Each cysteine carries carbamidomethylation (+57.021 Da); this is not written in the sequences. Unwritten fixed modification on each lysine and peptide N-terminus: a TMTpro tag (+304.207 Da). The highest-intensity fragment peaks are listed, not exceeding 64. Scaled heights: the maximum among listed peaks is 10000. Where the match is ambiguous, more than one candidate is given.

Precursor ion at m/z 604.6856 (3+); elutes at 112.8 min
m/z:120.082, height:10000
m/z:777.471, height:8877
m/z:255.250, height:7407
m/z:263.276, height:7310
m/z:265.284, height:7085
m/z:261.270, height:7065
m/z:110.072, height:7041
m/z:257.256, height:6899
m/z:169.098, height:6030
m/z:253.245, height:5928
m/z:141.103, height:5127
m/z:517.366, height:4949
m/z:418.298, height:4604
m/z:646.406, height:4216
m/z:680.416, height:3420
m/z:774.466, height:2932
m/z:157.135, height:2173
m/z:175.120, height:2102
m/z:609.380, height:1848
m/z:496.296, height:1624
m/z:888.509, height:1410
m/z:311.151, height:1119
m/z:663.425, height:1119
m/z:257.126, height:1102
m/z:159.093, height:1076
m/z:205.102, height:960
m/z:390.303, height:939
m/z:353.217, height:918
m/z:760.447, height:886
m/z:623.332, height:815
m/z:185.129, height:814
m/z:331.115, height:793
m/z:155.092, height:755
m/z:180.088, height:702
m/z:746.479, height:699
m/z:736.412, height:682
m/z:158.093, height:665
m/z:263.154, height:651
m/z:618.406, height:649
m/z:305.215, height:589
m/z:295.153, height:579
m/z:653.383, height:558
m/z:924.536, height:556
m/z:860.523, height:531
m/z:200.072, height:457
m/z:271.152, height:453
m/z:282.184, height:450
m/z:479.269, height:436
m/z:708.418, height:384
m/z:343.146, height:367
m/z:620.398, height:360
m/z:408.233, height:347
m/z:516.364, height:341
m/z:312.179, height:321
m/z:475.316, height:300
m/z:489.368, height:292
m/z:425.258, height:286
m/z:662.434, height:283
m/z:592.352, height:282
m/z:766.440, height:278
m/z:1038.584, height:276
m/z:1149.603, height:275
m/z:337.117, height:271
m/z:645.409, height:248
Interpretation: LVEQNFPAIAIHR - 0.99
Elemental formula: C77[13C]7H135N21[15N]2O21
Precursor mass error: -1.6 ppm
Bond coverage: 12 of 12
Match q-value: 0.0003
Order not fixed by the main ion series: none
Interpreted peaks: 110.07 = immonium H | 120.08 = immonium F | 141.10 = int PA-CO | 157.14 = int AI-CO | 158.09 = y1-NH3 | 169.10 = int PA | 175.12 = y1 | 185.13 = int AI | 295.15 = y2-NH3 | 305.22 = cleaved tag | 312.18 = y2 | 353.22 = int PAIA | 390.30 = a1 | 408.23 = y3-NH3 | 418.30 = b1 | 425.26 = y3 | 479.27 = y4-NH3 | 489.37 = a2 | 496.30 = y4 | 517.37 = b2 | 592.35 = y5-NH3 | 609.38 = y5 | 618.41 = a3 | 646.41 = b3 | 680.42 = y6 | 760.45 = y7-NH3 | 774.47 = b4 | 777.47 = y7 | 888.51 = b5 | 924.54 = y8 | 1038.58 = y9 | 1149.60 = y10-NH3

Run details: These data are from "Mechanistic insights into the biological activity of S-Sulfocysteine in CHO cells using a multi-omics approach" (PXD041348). Sample species: Cricetulus griseus. Sample details: run type: fraction series; strain: CHO-K1 GS; material: cells; extract: tryptic peptides, high pH reversed-phase fraction; fraction: fraction 3. Protein cleavage by trypsin. Tandem mass spectra were obtained on timsTOF Pro.